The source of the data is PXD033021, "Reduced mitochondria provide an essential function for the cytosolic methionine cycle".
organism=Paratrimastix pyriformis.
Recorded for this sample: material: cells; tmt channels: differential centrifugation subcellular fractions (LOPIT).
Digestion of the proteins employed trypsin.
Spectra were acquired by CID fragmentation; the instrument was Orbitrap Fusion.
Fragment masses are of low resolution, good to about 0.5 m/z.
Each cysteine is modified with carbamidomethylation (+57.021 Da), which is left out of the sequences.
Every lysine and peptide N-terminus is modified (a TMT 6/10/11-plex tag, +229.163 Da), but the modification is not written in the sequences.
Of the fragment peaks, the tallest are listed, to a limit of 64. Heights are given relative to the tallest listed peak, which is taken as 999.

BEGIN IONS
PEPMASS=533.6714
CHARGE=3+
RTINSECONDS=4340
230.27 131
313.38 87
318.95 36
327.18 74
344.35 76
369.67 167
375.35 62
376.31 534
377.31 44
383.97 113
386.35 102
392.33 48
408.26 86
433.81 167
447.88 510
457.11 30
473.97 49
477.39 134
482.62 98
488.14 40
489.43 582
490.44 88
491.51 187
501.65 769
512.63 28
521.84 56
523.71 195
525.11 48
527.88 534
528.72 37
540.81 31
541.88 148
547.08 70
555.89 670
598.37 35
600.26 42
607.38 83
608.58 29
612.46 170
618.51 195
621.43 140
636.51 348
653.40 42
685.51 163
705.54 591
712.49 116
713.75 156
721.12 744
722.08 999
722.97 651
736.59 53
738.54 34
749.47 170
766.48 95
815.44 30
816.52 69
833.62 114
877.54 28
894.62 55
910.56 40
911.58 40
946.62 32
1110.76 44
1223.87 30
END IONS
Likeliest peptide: RPGLLQSEIK
Posterior probability: 99%
Modified residues: only the fixed ones
Theoretical neutral mass: 1597.9921 Da
Mass error: +0.2 ppm
Backbone bonds with an ion: 7 of 9
Source protein: Adaptor protein complex 1/2 (AP-1/2) (PAPYR_2423, A0ABQ8UQC8)
Observed mass: 1597.992 Da
Residues whose order the peaks leave open: P2-L4
Fragment annotation: 376.31 y1; 489.43 y2; 618.51 y3; 705.54 y4; 833.62 y5; 946.62 y6; 473.97 y6²⁺; 607.38 y9²⁺; 386.35 b1; 653.40 b4; 766.48 b5; 383.97 b5²⁺; 894.62 b6; 447.88 b6²⁺; 491.51 b7²⁺; 1110.76 b8; 555.89 b8²⁺; 1223.87 b9; 612.46 b9²⁺; 816.52 y5-NH3; 636.51 b4-NH3; 482.62 b7-H2O²⁺; 547.08 b8-H2O²⁺; 527.88 precursor-H2O³⁺; 377.31 y1 13C; 490.44 y2 13C